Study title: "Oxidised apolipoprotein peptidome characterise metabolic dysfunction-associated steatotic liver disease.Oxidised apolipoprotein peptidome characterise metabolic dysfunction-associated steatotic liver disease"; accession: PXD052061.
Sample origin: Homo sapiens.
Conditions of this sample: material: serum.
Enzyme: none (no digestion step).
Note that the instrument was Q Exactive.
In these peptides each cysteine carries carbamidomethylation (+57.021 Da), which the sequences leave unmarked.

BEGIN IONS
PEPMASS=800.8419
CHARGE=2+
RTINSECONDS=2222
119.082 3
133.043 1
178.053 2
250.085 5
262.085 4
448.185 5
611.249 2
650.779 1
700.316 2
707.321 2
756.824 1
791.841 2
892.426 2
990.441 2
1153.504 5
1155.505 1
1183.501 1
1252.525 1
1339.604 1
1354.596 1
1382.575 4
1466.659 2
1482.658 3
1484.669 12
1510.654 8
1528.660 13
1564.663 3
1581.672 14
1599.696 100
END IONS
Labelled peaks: b9 at 1153.504 | y4 at 448.185 | y2 at 250.085 | b2 at 262.085 | precursor-H2O++ at 791.841 | y5 at 611.249 | b8 at 990.441 | imm C(cam) at 133.043 | y11 at 1339.604
Peptide: TCWDGKLEYPTCA, 90%
Modified residues: only the fixed ones
Molecular formula: C69H101N17O23S2
Calculated monoisotopic mass: 1599.6698 Da
Mass error: -0.3 ppm
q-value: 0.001
Measured neutral mass: 1599.669 Da